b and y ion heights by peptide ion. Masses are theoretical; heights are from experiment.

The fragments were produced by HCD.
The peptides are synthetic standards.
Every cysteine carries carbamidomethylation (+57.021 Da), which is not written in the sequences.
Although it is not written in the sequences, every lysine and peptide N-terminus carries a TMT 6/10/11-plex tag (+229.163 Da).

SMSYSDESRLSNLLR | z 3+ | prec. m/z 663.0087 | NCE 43
175.1190;100 <y1>
288.2030;8 <y2>
317.2022;23 <b1>
401.2871;5 <y3>
436.2773;3 <y7++>
448.2427;17 <b2>
479.7932;21 <y8++>
515.3300;6 <y4>
535.2748;30 <b3>
544.3146;17 <y9++>
602.3621;18 <y5>
636.7900;3 <b9++>
645.3441;1 <y11++>
698.3381;9 <b4>
715.4461;15 <y6>
736.8481;2 <b11++>
770.3917;2 <y13++>
785.3701;6 <b5>
793.8696;14 <b12++>
835.9120;1 <y14++>
850.4116;1 <b13++>
900.3970;16 <b6>
906.9536;3 <b14++>
1029.4397;4 <b7>
1116.4717;1 <b8>

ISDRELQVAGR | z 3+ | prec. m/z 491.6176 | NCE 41
175.1190;100 <y1>
232.1404;10 <y2>
303.1775;24 <y3>
343.2543;18 <b1>
351.2108;10 <b4++>
402.2459;32 <y4>
415.7321;13 <b5++>
430.2863;11 <b2>
464.7698;29 <y8++>
472.2741;13 <b6++>
530.3045;26 <y5>
536.3034;38 <b7++>
545.3132;30 <b3>
565.7993;10 <y10++>
585.8376;12 <b8++>
621.3562;6 <b9++>
643.3886;21 <y6>
649.8669;13 <b10++>
772.4312;20 <y7>
830.4570;7 <b5>
943.5410;6 <b6>
1071.5996;7 <b7>
1170.6680;1 <b8>

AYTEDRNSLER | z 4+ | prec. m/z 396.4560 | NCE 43
175.1190;100 <y1>
304.1616;28 <y2>
387.7145;26 <y6++>
417.2456;14 <y3>
445.2279;35 <y7++>
464.2707;53 <b2>
504.2776;21 <y4>
509.7492;15 <y8++>
560.2731;7 <y9++>
618.3206;19 <y5>

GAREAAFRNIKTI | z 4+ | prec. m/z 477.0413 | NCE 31
120.0811;5 <Imm-F>
132.1019;19 <y1>
233.1496;52 <y2>
257.6686;81 <b3++>
322.1899;38 <b4++>
357.7084;10 <b5++>
358.2288;33 <b2>
363.5436;62 <b8+++>
393.2270;24 <b6++>
401.5579;38 <b9+++>
466.7612;29 <b7++>
487.3214;19 <y6++>
544.8118;14 <b8++>
560.8557;43 <y7++>
590.4075;52 <y3>
596.3742;86 <y8++>
631.8928;100 <y9++>
696.4141;95 <y10++>
703.4915;14 <y4>
817.5345;10 <y5>

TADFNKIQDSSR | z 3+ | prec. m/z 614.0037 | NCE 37
175.1190;34 <y1>
262.1510;5 <y2>
331.2179;14 <b1>
349.1830;100 <y3>
402.2550;9 <b2>
464.2100;8 <y4>
517.2819;62 <b3>
531.8089;4 <y7++>
568.3292;38 <b6++>
588.8303;3 <y8++>
592.2686;10 <y5>
624.8713;21 <b7++>
662.3646;47 <y9++>
664.3503;9 <b4>
688.9006;11 <b8++>
705.3526;9 <y6>
719.8781;5 <y10++>
746.4140;51 <b9++>
755.3966;10 <y11++>
778.3933;7 <b5>
789.9301;6 <b10++>
833.4460;27 <b11++>
1062.6105;1 <y7>
1176.6534;2 <y8>